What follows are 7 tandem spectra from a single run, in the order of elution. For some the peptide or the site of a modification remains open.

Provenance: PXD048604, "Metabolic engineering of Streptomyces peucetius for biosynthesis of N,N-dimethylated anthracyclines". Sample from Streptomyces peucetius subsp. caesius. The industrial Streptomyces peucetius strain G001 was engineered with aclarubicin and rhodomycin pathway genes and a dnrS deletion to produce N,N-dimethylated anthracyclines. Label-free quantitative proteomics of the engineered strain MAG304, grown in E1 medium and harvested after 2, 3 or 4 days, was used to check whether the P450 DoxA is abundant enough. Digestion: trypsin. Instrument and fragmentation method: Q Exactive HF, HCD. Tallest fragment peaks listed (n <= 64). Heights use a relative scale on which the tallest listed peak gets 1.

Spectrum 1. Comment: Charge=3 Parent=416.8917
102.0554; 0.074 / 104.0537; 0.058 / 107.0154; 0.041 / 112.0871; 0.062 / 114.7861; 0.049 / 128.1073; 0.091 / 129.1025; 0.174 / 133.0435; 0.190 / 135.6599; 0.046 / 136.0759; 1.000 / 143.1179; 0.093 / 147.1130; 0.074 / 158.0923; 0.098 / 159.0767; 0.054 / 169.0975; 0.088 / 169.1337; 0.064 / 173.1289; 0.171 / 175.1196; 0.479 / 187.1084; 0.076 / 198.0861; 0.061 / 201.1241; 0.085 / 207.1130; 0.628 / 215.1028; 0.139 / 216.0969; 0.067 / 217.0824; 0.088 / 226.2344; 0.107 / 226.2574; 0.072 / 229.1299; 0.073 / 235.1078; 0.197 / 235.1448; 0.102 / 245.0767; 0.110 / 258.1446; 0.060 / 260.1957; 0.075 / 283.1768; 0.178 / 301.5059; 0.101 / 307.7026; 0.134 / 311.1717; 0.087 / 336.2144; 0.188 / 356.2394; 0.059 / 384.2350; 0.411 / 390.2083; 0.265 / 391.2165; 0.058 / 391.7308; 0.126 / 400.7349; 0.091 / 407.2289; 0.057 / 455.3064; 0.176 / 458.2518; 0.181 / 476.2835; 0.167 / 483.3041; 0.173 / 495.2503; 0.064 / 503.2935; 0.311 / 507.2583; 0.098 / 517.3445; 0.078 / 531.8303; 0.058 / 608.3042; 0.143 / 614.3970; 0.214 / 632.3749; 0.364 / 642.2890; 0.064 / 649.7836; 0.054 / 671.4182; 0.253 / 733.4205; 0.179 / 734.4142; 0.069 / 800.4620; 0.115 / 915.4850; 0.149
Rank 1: AYVDEGPTLKR - 99%
Precursor error: +1.8 ppm
Species: Streptomyces peucetius
Neutral mass: 1247.653 Da
Order taken from the database: A1-Y2, T8-K10
Marked peaks:
- 102.0554: imm. E
- 112.0871: imm. R-NH3
- 136.0759: imm. Y
- 158.0923: y1-NH3
- 175.1196: y1
- 187.1084: internal VD-CO
- 207.1130: a2
- 215.1028: internal VD
- 217.0824: internal DE-CO
- 235.1078: b2
- 245.0767: internal DE
- 307.7026: y5^2+
- 336.2144: y6^2+
- 391.7308: y7-H2O^2+
- 400.7349: y7^2+
- 458.2518: y8^2+
- 517.3445: y4
- 614.3970: y5
- 671.4182: y6
- 800.4620: y7
- 915.4850: y8

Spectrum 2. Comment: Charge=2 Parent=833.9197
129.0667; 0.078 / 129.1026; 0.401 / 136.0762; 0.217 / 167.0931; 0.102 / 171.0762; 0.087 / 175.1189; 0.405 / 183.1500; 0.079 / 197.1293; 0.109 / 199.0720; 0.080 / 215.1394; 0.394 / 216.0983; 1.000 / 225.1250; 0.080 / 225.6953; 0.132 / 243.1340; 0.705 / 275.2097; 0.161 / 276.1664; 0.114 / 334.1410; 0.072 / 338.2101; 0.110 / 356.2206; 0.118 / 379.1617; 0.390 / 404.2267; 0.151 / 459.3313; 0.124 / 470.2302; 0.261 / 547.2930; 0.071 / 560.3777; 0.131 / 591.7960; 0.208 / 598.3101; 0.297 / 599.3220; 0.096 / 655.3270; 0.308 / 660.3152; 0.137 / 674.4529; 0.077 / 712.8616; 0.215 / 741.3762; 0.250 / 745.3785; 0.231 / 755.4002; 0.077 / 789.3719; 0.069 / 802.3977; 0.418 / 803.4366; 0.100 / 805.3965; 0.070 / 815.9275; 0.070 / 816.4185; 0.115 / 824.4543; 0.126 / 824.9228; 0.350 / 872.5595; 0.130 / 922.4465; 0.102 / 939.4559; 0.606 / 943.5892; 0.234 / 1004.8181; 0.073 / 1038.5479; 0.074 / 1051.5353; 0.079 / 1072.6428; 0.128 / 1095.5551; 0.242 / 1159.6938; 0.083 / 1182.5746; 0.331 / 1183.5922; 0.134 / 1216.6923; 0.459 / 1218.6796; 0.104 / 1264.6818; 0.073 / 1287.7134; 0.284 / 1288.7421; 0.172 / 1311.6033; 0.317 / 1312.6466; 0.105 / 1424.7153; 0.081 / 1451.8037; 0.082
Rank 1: ELLESGVHFGH[Carbamidomethyl]QTR - 75%; or something unlisted - 25%
Neutral mass: 1665.825 Da
Marked peaks:
- 175.1189: y1
- 215.1394: a2
- 225.1250: b2-H2O
- 243.1340: b2
- 276.1664: y2
- 338.2101: b3-H2O
- 356.2206: b3
- 404.2267: y3
- 470.2302: y7^2+
- 591.7960: y10^2+
- 598.3101: y4
- 655.3270: y5
- 712.8616: y12^2+
- 802.3977: y6
- 824.9228: precursor-H2O^2+
- 939.4559: y7
- 1051.5353: b10-H2O
- 1095.5551: y9
- 1182.5746: y10
- 1311.6033: y11
- 1424.7153: y12

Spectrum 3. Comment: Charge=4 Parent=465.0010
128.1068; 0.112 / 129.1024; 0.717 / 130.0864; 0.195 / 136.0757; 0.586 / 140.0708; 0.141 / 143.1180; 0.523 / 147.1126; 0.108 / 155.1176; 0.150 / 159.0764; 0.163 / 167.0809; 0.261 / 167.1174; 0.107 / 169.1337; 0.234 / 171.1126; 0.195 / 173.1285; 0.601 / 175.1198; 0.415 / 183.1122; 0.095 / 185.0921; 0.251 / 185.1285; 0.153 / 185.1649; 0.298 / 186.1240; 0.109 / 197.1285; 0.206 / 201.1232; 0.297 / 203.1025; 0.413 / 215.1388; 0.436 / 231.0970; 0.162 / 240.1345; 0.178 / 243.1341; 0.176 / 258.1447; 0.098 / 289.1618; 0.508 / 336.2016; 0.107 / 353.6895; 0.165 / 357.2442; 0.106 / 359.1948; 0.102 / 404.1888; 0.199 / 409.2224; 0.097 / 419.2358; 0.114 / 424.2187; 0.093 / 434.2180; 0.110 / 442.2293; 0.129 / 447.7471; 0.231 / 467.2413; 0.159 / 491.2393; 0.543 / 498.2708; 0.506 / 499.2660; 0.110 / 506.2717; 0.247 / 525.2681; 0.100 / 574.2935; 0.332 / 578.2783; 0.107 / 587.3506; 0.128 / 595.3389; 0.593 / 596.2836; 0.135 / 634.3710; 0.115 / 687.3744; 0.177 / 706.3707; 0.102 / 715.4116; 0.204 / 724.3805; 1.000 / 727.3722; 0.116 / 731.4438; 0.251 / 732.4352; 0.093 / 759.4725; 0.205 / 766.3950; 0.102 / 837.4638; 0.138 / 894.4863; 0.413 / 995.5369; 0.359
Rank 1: TEKTTTTVTGIEMFR[Methyl]K - 85%; or something unlisted - 15%
Precursor error: +1.9 ppm
Species: Streptomyces peucetius
Neutral mass: 1855.975 Da
Order taken from the database: T1-E2, T4-V8, M13-R15
Marked peaks:
- 129.1024: y1-H2O
- 130.0864: y1-NH3
- 147.1126: y1
- 203.1025: a2
- 231.0970: b2
- 240.1345: internal VTG-H2O
- 258.1447: internal VTG
- 353.6895: y5-H2O^2+
- 359.1948: b3
- 419.2358: y6^2+
- 442.2293: b4-H2O
- 447.7471: y7^2+
- 498.2708: y8^2+
- 578.2783: internal EMFR[Methyl]
- 595.3389: y4
- 706.3707: y5-H2O
- 724.3805: y5
- 837.4638: y6
- 894.4863: y7
- 995.5369: y8

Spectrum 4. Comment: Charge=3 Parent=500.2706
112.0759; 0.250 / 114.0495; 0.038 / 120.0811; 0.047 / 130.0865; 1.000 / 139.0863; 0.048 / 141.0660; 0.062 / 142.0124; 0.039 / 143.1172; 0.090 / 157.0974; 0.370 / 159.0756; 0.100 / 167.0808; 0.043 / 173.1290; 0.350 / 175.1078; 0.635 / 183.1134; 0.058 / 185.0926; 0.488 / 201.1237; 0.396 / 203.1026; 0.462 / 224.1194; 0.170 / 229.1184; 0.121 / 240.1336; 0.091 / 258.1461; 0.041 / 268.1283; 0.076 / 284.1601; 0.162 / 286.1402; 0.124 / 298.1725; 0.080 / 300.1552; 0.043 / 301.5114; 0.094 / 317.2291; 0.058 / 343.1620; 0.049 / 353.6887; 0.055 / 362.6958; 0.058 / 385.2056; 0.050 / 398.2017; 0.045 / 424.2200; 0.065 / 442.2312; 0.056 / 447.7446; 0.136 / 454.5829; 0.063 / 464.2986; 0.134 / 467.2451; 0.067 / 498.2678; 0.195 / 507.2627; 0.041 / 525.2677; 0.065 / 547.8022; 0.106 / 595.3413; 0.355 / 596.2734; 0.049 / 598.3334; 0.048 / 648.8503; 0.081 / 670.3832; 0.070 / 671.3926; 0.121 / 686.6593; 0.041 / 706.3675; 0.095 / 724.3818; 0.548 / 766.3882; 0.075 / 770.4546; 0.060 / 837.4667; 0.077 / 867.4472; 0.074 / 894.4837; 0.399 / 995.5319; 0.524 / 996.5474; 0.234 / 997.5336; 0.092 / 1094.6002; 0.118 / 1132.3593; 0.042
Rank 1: TTTTVTGIEMFR[Methyl]K - 75%; or TTTTVTGIEMFRK[Methyl] - 15%
Species: Streptomyces peucetius
Neutral mass: 1497.790 Da
Marked peaks for the first candidate:
- 120.0811: imm. F
- 130.0865: y1-NH3
- 141.0660: internal TG-H2O
- 159.0756: internal TG
- 173.1290: internal TV-CO
- 175.1078: a2
- 183.1134: internal TV-H2O
- 185.0926: b2-H2O
- 201.1237: internal TV
- 203.1026: b2
- 240.1336: internal VTG-H2O
- 258.1461: internal VTG
- 286.1402: b3-H2O
- 298.1725: y4^2+
- 300.1552: internal GIE
- 317.2291: y2
- 353.6887: y5-H2O^2+
- 362.6958: y5^2+
- 447.7446: y7^2+
- 464.2986: y3
- 498.2678: y8^2+
- 547.8022: y9^2+
- 595.3413: y4
- 598.3334: y10^2+
- 648.8503: y11^2+
- 706.3675: y5-H2O
- 724.3818: y5
- 837.4667: y6
- 894.4837: y7
- 995.5319: y8
- 1094.6002: y9

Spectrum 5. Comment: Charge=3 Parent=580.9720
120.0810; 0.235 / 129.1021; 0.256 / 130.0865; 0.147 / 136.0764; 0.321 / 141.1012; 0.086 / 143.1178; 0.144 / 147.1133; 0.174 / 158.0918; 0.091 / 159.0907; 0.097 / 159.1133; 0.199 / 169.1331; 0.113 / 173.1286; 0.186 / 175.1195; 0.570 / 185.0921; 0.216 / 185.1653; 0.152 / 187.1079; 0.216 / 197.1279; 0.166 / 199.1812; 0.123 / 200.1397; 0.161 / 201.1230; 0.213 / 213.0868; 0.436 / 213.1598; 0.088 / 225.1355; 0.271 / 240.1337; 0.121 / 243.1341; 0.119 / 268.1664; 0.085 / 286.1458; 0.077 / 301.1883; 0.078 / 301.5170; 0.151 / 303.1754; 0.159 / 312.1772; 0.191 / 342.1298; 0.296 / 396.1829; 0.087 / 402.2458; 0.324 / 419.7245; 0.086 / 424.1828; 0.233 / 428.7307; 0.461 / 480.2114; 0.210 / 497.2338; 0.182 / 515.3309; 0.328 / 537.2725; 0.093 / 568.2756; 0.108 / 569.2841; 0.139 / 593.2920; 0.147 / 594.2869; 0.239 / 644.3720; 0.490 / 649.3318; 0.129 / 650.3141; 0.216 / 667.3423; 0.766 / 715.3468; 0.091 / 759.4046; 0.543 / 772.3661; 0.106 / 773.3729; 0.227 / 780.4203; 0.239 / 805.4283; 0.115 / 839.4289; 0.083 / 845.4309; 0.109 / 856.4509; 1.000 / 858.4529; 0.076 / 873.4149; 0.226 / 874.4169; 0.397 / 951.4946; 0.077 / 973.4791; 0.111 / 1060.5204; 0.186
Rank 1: [Carbamidomethyl]-MVGQELGLPDEIVQR - 50%; or MVGQE[Carbamidomethyl]LGLPDEIVQR - 15%; or M[Carbamidomethyl]VGQELGLPDEIVQR - 5%; or something unlisted - 30%
Neutral mass: 1739.894 Da
Marked peaks for the first candidate:
- 158.0918: y1-NH3
- 175.1195: y1
- 268.1664: internal GLP
- 303.1754: y2
- 342.1298: internal PDE
- 402.2458: y3
- 419.7245: y7-H2O^2+
- 428.7307: y7^2+
- 515.3309: y4
- 644.3720: y5
- 715.3468: b6
- 759.4046: y6
- 772.3661: b7
- 839.4289: y7-NH3
- 856.4509: y7

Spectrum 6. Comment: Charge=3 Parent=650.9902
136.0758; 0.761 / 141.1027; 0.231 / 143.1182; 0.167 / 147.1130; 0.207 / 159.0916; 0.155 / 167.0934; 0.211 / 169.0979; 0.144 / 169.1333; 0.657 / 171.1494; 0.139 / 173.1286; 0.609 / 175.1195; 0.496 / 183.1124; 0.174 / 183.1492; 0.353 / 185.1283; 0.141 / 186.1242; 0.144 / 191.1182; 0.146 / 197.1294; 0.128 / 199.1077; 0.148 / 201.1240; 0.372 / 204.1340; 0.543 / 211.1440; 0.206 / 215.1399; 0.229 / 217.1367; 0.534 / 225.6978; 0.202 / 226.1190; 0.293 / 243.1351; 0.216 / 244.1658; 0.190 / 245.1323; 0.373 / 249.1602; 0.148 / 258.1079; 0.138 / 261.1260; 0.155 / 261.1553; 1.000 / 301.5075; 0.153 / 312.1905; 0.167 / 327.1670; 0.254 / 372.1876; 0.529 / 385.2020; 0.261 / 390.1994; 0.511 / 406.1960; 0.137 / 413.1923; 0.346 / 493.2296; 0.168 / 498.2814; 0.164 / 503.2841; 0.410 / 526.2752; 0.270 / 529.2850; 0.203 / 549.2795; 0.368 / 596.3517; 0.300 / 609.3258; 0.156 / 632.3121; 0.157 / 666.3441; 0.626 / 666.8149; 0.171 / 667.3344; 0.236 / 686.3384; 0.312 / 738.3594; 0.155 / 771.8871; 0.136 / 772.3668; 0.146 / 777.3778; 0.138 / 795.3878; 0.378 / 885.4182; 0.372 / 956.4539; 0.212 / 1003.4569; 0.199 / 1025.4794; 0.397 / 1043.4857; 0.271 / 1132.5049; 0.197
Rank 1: AFGHISTGGGASLEYLE[Carbamidomethyl]GK - 40%; or AFGHISTGGGASLEYLEGK[Carbamidomethyl] - 35%; or something unlisted - 25%
Neutral mass: 1949.949 Da
Marked peaks for the first candidate:
- 136.0758: imm. Y
- 147.1130: y1
- 186.1242: y2-H2O
- 191.1182: a2
- 204.1340: y2
- 243.1351: y4-H2O^2+
- 372.1876: y3-H2O
- 390.1994: y3
- 406.1960: internal LEY
- 413.1923: b4
- 493.2296: internal SLEY
- 498.2814: a5
- 503.2841: y4
- 526.2752: b5
- 666.3441: y5
- 777.3778: y6-H2O
- 795.3878: y6
- 885.4182: b10
- 956.4539: b11
- 1025.4794: b12-H2O
- 1043.4857: b12

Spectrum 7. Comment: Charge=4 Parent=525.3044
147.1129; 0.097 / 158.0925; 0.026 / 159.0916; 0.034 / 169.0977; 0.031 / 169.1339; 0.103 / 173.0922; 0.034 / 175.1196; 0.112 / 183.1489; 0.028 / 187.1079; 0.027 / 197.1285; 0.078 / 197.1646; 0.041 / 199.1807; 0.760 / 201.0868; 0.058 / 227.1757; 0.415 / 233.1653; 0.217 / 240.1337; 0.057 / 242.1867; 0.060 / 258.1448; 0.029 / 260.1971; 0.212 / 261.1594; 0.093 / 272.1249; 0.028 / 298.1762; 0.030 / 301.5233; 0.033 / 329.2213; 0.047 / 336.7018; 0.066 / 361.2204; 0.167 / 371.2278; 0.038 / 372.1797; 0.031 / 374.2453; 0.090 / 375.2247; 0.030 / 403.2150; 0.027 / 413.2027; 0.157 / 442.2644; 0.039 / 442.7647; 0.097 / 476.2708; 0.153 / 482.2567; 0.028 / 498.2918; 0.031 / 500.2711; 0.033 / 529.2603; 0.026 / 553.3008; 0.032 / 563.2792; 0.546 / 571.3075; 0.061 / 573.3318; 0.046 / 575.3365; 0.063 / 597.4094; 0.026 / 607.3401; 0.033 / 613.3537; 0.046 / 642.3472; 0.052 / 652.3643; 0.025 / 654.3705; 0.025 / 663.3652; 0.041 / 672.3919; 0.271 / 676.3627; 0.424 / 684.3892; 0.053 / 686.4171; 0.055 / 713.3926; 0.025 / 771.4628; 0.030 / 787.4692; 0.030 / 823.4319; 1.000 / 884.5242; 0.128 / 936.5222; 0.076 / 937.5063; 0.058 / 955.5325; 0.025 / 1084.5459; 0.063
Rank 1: LKEELAAEAEKLVPVTDLK as its M+2 isotope - 99%
Species: Streptomyces peucetius
Neutral mass: 2097.188 Da (M+2 peak)
Order taken from the database: L1-K2, A7-E10, K11-L12
Marked peaks:
- 147.1129: y1
- 242.1867: b2
- 260.1971: y2
- 272.1249: internal AAE
- 298.1762: b5-H2O^2+
- 336.7018: y6^2+
- 371.2278: b3
- 375.2247: y3
- 413.2027: internal PVTD
- 442.2644: internal AEKL
- 476.2708: y4
- 482.2567: b4-H2O
- 500.2711: b4
- 575.3365: y5
- 613.3537: b5
- 654.3705: y6-H2O
- 663.3652: b12^2+
- 672.3919: y6
- 684.3892: b6
- 771.4628: y7
- 937.5063: b9-H2O
- 1084.5459: b10